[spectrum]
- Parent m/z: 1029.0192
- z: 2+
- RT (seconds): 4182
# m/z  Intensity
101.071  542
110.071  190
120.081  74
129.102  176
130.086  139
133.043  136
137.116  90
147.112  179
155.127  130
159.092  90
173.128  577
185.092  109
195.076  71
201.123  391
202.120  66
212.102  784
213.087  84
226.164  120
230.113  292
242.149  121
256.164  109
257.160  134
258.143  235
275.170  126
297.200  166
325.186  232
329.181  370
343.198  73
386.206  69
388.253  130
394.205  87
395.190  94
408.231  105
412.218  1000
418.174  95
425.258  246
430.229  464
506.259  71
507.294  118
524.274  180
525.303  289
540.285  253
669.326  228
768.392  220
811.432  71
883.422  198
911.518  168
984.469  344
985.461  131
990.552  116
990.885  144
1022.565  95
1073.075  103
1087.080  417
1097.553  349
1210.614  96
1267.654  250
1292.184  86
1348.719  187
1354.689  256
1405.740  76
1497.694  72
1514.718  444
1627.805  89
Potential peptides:
1) SIQTIC[Carbamidomethyl]SGLLTDVEDQAAK[Label:13C(6)15N(2)] (0.99)
Modified residues: carbamidomethylation on C6 and a heavy SILAC label on K19 | Monoisotopic mass: 2056.0238 Da | Error: +0.0 ppm | Bonds covered: 16 of 18 | From protein: Lysine-specific demethylase RSBN1L (RSBN1L, Q6PCB5) | Observed mass: 2056.024 Da | Stretches of unproven order: S1-I2, G8-L9
Ions assigned: Imm-Q = 101.071; Imm-C(cam) = 133.043; y(1)-H2O = 137.116; y(1) = 155.127; a(2) = 173.128; b(2) = 201.123; int(QT-CO) = 202.120; int(QT-H2O) = 212.102; y(2) = 226.164; int(QT) = 230.113; int(IQ) = 242.149; int(SGL) = 258.143; y(3) = 297.200; int(IQT-H2O) = 325.186; b(3) = 329.181; int(IQT) = 343.198; y(4)-NH3 = 408.231; b(4)-H2O = 412.218; int(IC[Carbamidomethyl]SG) = 418.174; y(4) = 425.258; b(4) = 430.229; b(5)-H2O = 525.303; y(5) = 540.285; y(6) = 669.326; y(7) = 768.392; y(8) = 883.422; y(9) = 984.469; y(10) = 1097.553; y(12) = 1267.654; y(13) = 1354.689; y(14)-NH3 = 1497.694; y(14) = 1514.718; y(15) = 1627.805

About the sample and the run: The sample analysed here came from Homo sapiens. Sample details: strain: HEK293T; material: nuclear extract pull-down; extract: mononucleosome pull-down, in-gel digest; bait: H2AK119ub1 mononucleosome and unmodified H2A mononucleosome mixed. The protease here was trypsin. Setup: Q Exactive, HCD.